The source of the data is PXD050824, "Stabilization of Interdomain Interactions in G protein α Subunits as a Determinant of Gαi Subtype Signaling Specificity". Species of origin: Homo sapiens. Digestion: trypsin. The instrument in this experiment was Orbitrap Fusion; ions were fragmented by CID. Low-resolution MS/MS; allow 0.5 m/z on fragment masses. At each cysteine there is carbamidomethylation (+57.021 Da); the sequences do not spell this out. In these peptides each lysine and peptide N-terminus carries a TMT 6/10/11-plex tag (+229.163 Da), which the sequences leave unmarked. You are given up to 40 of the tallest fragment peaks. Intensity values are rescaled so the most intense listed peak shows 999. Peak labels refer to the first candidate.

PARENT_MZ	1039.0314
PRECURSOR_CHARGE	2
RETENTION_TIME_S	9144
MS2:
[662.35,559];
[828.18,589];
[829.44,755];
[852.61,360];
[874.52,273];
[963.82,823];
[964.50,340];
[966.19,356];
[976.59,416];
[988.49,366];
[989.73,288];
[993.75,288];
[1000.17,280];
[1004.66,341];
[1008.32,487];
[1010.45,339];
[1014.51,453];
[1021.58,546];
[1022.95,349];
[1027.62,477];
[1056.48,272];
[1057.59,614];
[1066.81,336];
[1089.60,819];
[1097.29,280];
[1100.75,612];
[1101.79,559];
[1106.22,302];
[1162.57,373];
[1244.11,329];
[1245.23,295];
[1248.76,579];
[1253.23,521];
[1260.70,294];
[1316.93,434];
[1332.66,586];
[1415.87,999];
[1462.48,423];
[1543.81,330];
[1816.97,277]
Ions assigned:
662.35 → y(5)
829.44 → b(6)
874.52 → y(7)
976.59 → b(7)
988.49 → y(8)
1089.60 → b(8)
1248.76 → y(10)
1316.93 → b(10)
1415.87 → b(11)
1543.81 → b(12)
1816.97 → b(14)
Candidates, best first:
1. GDLENAFLNLVQCIQN, probability 99%
Mods: only the fixed ones
Elemental formula: C87[13C]4H146N23[15N]O29S
Calculated mass: 2076.0513 Da
Mass error: -1.5 ppm
Backbone bonds with an ion: 8 of 15
Protein match: Annexin A2 (ANXA2, P07355)
Location: 250-265
Specificity: one end was not made by the enzyme
Order not fixed by the main ion series: G1-A6, C13-I14, Q15-N16